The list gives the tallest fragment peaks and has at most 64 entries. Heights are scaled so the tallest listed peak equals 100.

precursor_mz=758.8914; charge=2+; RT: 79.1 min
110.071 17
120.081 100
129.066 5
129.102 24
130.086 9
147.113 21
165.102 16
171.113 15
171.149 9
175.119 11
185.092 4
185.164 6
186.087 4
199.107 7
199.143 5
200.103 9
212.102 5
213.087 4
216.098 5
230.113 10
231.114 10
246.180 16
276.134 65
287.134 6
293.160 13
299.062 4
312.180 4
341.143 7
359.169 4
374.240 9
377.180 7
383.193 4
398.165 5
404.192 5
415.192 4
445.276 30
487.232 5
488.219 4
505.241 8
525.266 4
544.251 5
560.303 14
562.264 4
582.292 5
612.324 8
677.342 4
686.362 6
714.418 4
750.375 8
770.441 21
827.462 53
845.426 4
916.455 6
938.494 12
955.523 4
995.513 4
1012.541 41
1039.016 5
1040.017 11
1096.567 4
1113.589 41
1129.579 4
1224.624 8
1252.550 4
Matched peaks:
* 120.081 = immonium F
* 129.066 = b2
* 129.102 = y1-H2O
* 130.086 = y1-NH3
* 147.113 = y1
* 186.087 = internal GQ
* 200.103 = internal AQ
* 212.102 = internal QT-H2O
* 230.113 = internal QT
* 246.180 = y2
* 276.134 = b3
* 287.134 = internal QTG
* 359.169 = internal FQT-H2O
* 374.240 = y3
* 377.180 = internal FQT
* 383.193 = internal GPLD
* 404.192 = b4
* 415.192 = internal QTGQ
* 445.276 = y4
* 487.232 = b5-H2O
* 505.241 = b5
* 525.266 = internal PLDAQ
* 544.251 = b6-H2O
* 560.303 = y5
* 562.264 = b6
* 612.324 = y12-H2O++
* 750.375 = precursor-NH3++
* 770.441 = y7
* 827.462 = y8
* 938.494 = y9-NH3
* 955.523 = y9
* 995.513 = y10-NH3
* 1012.541 = y10
* 1096.567 = y11-NH3
* 1113.589 = y11
* 1224.624 = y12-NH3
Interpretation: GAFQTGQGPLDAQVK (0.99)
Modified residues: none
Molecular formula: C66H105N19O22
Calculated monoisotopic mass: 1515.7682 Da
Intensity explained: 74%
Cleavages seen: 12 of 14
Order not shown by the fragments: G1-A2, P9-L10

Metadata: Organisms in this study: Homo sapiens and Mus musculus. The protease used was trypsin. Instrument: Q Exactive.